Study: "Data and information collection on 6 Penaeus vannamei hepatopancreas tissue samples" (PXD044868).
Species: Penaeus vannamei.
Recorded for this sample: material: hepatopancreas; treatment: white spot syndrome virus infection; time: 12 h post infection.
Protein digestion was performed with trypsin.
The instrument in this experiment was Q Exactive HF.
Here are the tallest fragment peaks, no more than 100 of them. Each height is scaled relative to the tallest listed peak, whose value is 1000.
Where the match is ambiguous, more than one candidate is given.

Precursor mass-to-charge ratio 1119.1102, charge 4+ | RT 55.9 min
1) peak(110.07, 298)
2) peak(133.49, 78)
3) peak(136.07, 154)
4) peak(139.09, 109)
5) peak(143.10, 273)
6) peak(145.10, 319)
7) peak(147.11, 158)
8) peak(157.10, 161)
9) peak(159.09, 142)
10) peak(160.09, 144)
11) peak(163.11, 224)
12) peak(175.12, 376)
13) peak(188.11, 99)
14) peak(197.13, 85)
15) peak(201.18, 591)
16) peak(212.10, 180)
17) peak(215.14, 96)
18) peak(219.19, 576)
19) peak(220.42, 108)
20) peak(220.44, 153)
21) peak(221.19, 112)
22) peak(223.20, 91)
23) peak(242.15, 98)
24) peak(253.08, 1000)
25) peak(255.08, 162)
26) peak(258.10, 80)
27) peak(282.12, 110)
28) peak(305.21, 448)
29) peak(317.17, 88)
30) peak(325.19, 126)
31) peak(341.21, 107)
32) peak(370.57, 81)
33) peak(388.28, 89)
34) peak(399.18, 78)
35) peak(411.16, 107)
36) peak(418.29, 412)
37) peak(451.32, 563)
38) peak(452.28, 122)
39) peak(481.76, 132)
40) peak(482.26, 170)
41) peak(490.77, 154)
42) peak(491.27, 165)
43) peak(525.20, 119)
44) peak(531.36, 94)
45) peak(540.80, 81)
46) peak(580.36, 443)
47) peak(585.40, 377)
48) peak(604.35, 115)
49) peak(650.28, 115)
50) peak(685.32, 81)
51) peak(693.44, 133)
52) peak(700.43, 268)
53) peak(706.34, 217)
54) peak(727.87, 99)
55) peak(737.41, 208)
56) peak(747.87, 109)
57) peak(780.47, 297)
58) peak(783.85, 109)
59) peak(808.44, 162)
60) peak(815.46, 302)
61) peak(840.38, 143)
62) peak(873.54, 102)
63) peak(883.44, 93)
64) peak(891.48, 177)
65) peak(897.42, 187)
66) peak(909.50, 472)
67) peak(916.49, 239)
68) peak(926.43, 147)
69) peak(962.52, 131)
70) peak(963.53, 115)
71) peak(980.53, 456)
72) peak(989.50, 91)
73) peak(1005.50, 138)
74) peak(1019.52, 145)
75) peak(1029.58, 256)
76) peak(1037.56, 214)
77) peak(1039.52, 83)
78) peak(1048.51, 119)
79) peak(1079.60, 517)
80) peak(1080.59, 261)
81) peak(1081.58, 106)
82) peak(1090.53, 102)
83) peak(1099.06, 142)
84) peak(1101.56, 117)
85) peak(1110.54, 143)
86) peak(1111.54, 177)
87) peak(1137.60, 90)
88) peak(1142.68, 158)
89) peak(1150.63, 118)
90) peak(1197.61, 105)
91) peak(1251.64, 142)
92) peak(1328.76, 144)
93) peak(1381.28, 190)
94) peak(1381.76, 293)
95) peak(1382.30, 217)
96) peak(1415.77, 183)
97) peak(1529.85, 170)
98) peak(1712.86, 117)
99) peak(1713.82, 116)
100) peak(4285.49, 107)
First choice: [iTRAQ8plex]-FGLDATAVGDEGGFAPNILNNK[iTRAQ8plex]DALTLIQESIEK[iTRAQ8plex], probability 90%
Elemental formula: C178[13C]21H322N49[15N]3O63
Error: -2.0 ppm
Cleavages seen: 13 of 33
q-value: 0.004
Source protein: phosphopyruvate hydratase (eno, G3GDU2)
Protein positions: 23-56
Species: Penaeus vannamei
Peak identities: 305.21 -> cleaved tag | 325.19 -> int(PNI) | 341.21 -> int(NIL) | 451.32 -> y1 | 452.28 -> b1 | 580.36 -> y2 | 693.44 -> y3 | 737.41 -> b4 | 780.47 -> y4 | 808.44 -> b5 | 891.48 -> b6-H2O | 909.50 -> b6 | 962.52 -> b7-H2O | 980.53 -> b7 | 1037.56 -> y6 | 1079.60 -> b8 | 1251.64 -> b10 | 1381.28 -> y19²⁺ | 1712.86 -> b15